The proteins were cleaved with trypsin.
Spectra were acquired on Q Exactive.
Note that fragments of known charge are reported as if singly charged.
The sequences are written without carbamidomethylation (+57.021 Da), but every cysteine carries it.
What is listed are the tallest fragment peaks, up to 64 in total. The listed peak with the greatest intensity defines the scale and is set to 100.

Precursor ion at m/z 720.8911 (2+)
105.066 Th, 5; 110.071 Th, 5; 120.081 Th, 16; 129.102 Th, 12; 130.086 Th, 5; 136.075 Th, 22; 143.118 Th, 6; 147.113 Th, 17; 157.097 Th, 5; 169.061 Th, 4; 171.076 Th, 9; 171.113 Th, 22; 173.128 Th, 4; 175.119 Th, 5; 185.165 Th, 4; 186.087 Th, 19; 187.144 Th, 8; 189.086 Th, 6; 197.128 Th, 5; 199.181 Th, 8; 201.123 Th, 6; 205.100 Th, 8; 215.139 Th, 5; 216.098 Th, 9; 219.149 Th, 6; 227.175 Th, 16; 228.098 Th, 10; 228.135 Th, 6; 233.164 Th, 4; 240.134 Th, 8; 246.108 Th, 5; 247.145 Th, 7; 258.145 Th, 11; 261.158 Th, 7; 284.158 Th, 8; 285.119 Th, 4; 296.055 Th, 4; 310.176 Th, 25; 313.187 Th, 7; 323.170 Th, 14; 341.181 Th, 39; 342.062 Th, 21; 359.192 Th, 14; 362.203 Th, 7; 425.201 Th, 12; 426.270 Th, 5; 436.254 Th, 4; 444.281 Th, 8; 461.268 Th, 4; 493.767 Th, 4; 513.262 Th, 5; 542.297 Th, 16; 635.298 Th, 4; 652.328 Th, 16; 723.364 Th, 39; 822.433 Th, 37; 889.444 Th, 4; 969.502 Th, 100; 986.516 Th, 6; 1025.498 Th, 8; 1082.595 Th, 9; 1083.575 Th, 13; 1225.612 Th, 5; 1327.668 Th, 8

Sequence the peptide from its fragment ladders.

The precursor appears at m/z 720.8911 with charge 2+; its neutral mass is 1439.768 Da.

y series from the C-terminal end, starting value H2O + H+ (19.018):
y1 147.113: +128.095 = K
y2 310.176: +163.063 = Y
y3 425.201: +115.025 = D
y5 652.328: +227.127 = a gap, perhaps A + R, or L/I + N, or Q + V
y6 723.364: +71.036 = A
y7 822.433: +99.069 = V
y8 969.502: +147.069 = F
y9 1082.595: +113.093 = L/I
From the last y ion to the intact peptide (MH+): 358.18 = residues left unassigned

b series, read from the N-terminus, beginning at a proton (1.007):
b2 171.113: +170.106 = a gap, perhaps A + V, or G + L/I
b3 258.145: +87.032 = S
b4 359.192: +101.047 = T

Result: (170.106 Da)STLFVA(227.127 Da)DYK, incomplete where a mass is shown. L is written for L/I.

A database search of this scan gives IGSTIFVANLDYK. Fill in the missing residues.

IG accounts for the 170.106 gap (calc. 170.106).
NL accounts for the 227.127 gap (calc. 227.127).
The peptide's calculated mass is 1439.766 Da.

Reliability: 0.99
What each peak is:
- y8, 969.502
- b4-H2O, 341.181
- y6, 723.364
- y7, 822.433
- y2, 310.176
- b2, 171.113
- Imm-Y, 136.075
- internal AN, 186.087
- y1, 147.113
- Imm-F, 120.081
- y5, 652.328
- b4, 359.192
- y3, 425.201
- y1-H2O, 129.102
- b3, 258.145
- internal GST-H2O, 228.098
- internal ST-H2O, 171.076
- y9, 1082.595
- b3-H2O, 240.134
- internal TI-CO, 187.144
- internal FV, 247.145
- internal IF, 261.158
- internal FV-CO, 219.149
- internal NL, 228.135
- a2, 143.118
- internal ST, 189.086
- internal TI, 215.139
- internal GST, 246.108
- internal TI-H2O, 197.128
- y1-NH3, 130.086
- y5-NH3, 635.298
- internal IF-CO, 233.164